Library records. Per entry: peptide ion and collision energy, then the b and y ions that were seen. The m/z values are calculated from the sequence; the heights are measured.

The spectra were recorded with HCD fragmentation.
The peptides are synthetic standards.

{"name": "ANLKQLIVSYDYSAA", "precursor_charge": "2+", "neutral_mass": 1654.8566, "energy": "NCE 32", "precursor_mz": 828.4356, "ms2": {"161.092": [33, "y2"], "186.087": [42, "b2"], "248.124": [28, "y3"], "299.171": [27, "b3"], "391.250": [14, "b7^2+"], "411.187": [10, "y4"], "427.266": [13, "b4"], "440.784": [12, "b8^2+"], "484.300": [14, "b9^2+"], "526.214": [3, "y5"], "555.325": [36, "b5"], "623.346": [7, "b11^2+"], "668.409": [80, "b6"], "689.278": [2, "y6"], "781.493": [100, "b7"], "875.378": [1, "y8"], "880.561": [87, "b8"], "967.594": [26, "b9"], "1130.657": [9, "b10"], "1245.684": [44, "b11"], "1357.700": [1, "y12"], "1408.747": [3, "b12"], "1495.779": [2, "b13"]}}

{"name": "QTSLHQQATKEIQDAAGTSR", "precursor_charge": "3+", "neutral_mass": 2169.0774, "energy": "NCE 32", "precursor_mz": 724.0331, "ms2": {"175.119": [8, "y1"], "230.114": [13, "b2"], "262.151": [4, "y2"], "317.146": [2, "b3"], "363.199": [4, "y3"], "403.194": [11, "y8^2+"], "420.220": [23, "y4"], "430.230": [2, "b4"], "459.736": [2, "y9^2+"], "491.257": [34, "y5"], "562.294": [56, "y6"], "562.296": [56, "b10^2+"], "567.289": [7, "b5"], "588.304": [12, "y11^2+"], "626.818": [13, "b11^2+"], "638.828": [7, "y12^2+"], "674.347": [20, "y13^2+"], "677.321": [80, "y7"], "683.360": [5, "b12^2+"], "695.347": [10, "b6"], "738.376": [15, "y14^2+"], "747.389": [5, "b13^2+"], "802.405": [18, "y15^2+"], "805.380": [100, "y8"], "823.406": [5, "b7"], "870.935": [34, "y16^2+"], "894.443": [7, "b8"], "918.464": [49, "y9"], "927.477": [6, "y17^2+"], "970.993": [27, "y18^2+"], "995.490": [10, "b9"], "1021.517": [7, "y19^2+"], "1047.506": [35, "y10"], "1175.601": [7, "y11"], "1276.649": [6, "y12"], "1347.686": [2, "y13"], "1475.745": [2, "y14"]}}

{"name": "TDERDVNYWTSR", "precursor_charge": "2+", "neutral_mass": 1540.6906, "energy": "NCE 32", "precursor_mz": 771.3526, "ms2": {"175.119": [17, "y1"], "217.082": [2, "b2"], "549.278": [5, "y4"], "598.794": [6, "y9^2+"], "617.253": [4, "b5"], "640.781": [3, "b10^2+"], "663.315": [100, "y10^2+"], "712.341": [3, "y5"], "826.384": [4, "y6"], "925.453": [4, "y7"], "993.427": [3, "b8"], "1040.480": [5, "y8"], "1179.506": [5, "b9"]}}

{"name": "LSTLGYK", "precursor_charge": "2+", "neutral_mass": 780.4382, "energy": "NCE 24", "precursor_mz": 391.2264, "ms2": {"147.113": [4, "y1"], "201.123": [21, "b2"], "240.644": [1, "y4^2+"], "291.168": [1, "y5^2+"], "302.171": [1, "b3"], "310.176": [4, "y2"], "334.684": [1, "y6^2+"], "367.198": [19, "y3"], "415.255": [1, "b4"], "472.277": [1, "b5"], "480.282": [14, "y4"], "581.329": [62, "y5"], "635.340": [1, "b6"], "668.361": [100, "y6"]}}

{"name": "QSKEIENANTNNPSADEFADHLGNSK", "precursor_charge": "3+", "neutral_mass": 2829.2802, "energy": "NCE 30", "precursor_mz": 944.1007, "ms2": {"147.113": [8, "y1"], "216.098": [16, "b2"], "234.145": [14, "y2"], "344.193": [5, "b3"], "348.188": [6, "y3"], "405.209": [33, "y4"], "473.235": [8, "b4"], "494.746": [6, "y9^2+"], "518.293": [22, "y5"], "558.270": [6, "b10^2+"], "586.320": [13, "b5"], "616.781": [9, "y11^2+"], "652.299": [13, "y12^2+"], "655.352": [38, "y6"], "672.313": [8, "b12^2+"], "695.815": [14, "y13^2+"], "715.362": [9, "b6"], "744.342": [100, "y14^2+"], "770.379": [24, "y7"], "801.363": [17, "y15^2+"], "829.405": [7, "b7"], "841.416": [33, "y8"], "900.442": [17, "b8"], "908.908": [9, "y17^2+"], "965.930": [8, "y18^2+"], "988.485": [26, "y9"], "1014.485": [10, "b9"], "1117.527": [20, "y10"], "1122.991": [7, "y21^2+"], "1213.546": [9, "b22^2+"], "1232.554": [39, "y11"], "1303.591": [21, "y12"], "1343.619": [15, "b12"], "1390.623": [19, "y13"], "1487.676": [65, "y14"]}}

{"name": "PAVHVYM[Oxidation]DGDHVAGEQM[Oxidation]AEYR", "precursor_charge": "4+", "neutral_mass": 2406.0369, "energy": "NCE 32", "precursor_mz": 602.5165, "ms2": {"169.097": [18, "b2"], "175.119": [12, "y1"], "203.116": [2, "b4^2+"], "252.650": [3, "b5^2+"], "268.166": [8, "b3"], "269.635": [2, "y4^2+"], "334.182": [7, "b6^2+"], "338.182": [55, "y2"], "343.152": [8, "y5^2+"], "405.224": [27, "b4"], "407.182": [2, "y6^2+"], "407.699": [5, "b7^2+"], "413.513": [20, "b11^3+"], "446.536": [9, "b12^3+"], "465.213": [4, "b8^2+"], "467.225": [43, "y3"], "470.215": [7, "b13^3+"], "489.222": [5, "b14^3+"], "504.293": [23, "b5"], "532.237": [10, "b15^3+"], "535.732": [5, "y9^2+"], "538.262": [100, "y4"], "551.237": [7, "b10^2+"], "574.923": [5, "b16^3+"], "619.767": [48, "b11^2+"], "623.935": [3, "b17^3+"], "667.356": [4, "b6"], "669.301": [15, "b12^2+"], "685.297": [24, "y5"], "704.819": [16, "b13^2+"], "733.330": [15, "b14^2+"], "797.334": [8, "y14^2+"], "797.851": [39, "b15^2+"], "813.356": [4, "y6"], "814.392": [2, "b7"], "861.881": [20, "b16^2+"], "870.851": [2, "y15^2+"], "929.419": [5, "b8"], "999.420": [4, "y8"], "1035.438": [3, "b19^2+"], "1070.447": [7, "y18^2+"], "1070.457": [7, "y9"], "1101.467": [8, "b10"], "1238.526": [2, "b11"]}}

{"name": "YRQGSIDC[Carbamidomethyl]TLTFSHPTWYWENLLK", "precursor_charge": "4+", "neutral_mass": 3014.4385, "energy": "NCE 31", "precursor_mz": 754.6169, "ms2": {"147.113": [20, "y1"], "187.144": [14, "y3^2+"], "244.166": [7, "y4^2+"], "260.197": [13, "y2"], "296.646": [7, "b5^2+"], "353.188": [6, "b6^2+"], "373.281": [5, "y3"], "410.701": [24, "b7^2+"], "487.324": [11, "y4"], "490.716": [4, "b8^2+"], "505.252": [7, "b4"], "541.240": [6, "b9^2+"], "574.288": [13, "y13^3+"], "592.284": [41, "b5"], "616.366": [11, "y5"], "675.348": [13, "y10^2+"], "705.368": [33, "b6"], "732.691": [8, "y17^3+"], "743.878": [11, "y11^2+"], "802.446": [18, "y6"], "820.395": [66, "b7"], "860.928": [27, "y13^2+"], "911.452": [100, "y14^2+"], "965.509": [16, "y7"], "967.994": [35, "y15^2+"], "980.425": [15, "b8"], "1018.517": [35, "y16^2+"], "1081.473": [21, "b9"], "1098.533": [13, "y17^2+"], "1151.588": [11, "y8"], "1156.046": [8, "y18^2+"], "1349.689": [51, "y10"]}}

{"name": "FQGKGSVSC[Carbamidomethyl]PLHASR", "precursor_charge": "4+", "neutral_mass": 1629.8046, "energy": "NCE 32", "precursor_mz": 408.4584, "ms2": {"175.119": [20, "y1"], "235.627": [38, "y4^2+"], "262.151": [12, "y2"], "276.134": [10, "b2"], "292.169": [5, "y5^2+"], "333.188": [46, "y3"], "340.696": [43, "y6^2+"], "420.711": [17, "y7^2+"], "433.559": [2, "y12^3+"], "452.566": [3, "y13^3+"], "464.227": [18, "y8^2+"], "470.247": [85, "y4"], "513.761": [7, "y9^2+"], "557.277": [6, "y10^2+"], "583.331": [21, "y5"], "585.788": [16, "y11^2+"], "605.304": [2, "b6"], "649.835": [2, "y12^2+"], "678.346": [2, "y13^2+"], "680.384": [100, "y6"], "704.373": [3, "b7"], "840.414": [9, "y7"], "927.447": [21, "y8"]}}